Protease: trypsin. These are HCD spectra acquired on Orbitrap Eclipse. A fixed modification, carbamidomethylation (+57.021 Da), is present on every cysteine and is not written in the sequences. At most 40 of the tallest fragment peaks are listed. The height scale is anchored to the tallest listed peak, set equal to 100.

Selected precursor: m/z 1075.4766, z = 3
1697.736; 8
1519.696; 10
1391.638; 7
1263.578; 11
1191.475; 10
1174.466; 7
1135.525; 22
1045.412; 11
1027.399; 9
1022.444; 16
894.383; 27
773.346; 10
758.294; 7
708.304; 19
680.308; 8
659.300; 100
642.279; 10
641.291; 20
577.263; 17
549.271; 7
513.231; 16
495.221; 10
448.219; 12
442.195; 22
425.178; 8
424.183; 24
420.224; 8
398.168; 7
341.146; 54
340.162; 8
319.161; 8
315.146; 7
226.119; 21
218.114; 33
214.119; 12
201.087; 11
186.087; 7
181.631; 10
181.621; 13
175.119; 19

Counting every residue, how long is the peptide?
29 amino acid residues.

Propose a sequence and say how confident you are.
GGVYAEMWQLQQQGQETVSEDSNPQDTAQ 99%

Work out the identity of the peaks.
  659.300 y6
  341.146 int PQD
  218.114 y2
  894.383 b8
  1135.525 b10
  442.195 int PQDT
  226.119 int PQ
  641.291 y6-H2O
  708.304 b7
  577.263 b6
  1022.444 b9
  513.231 int PQDTA
  214.119 b3
  448.219 b5
  1263.578 b11
  201.087 y2-NH3
  1191.475 y11
  1519.696 b13
  773.346 y7
  642.279 y6-NH3
  420.224 a5
  680.308 a7
  340.162 int NPQ
  319.161 y3
  1391.638 b12
  315.146 int WQ
  186.087 int QG

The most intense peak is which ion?
Assignment for m/z 659.300: y6, i.e. the last 6 residues (PQDTAQ), charge 1+.

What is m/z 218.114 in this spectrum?
Peak at m/z 218.114, assigned y2: the last 2 residues (AQ), charge 1+.

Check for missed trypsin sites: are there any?
No missed cleavages.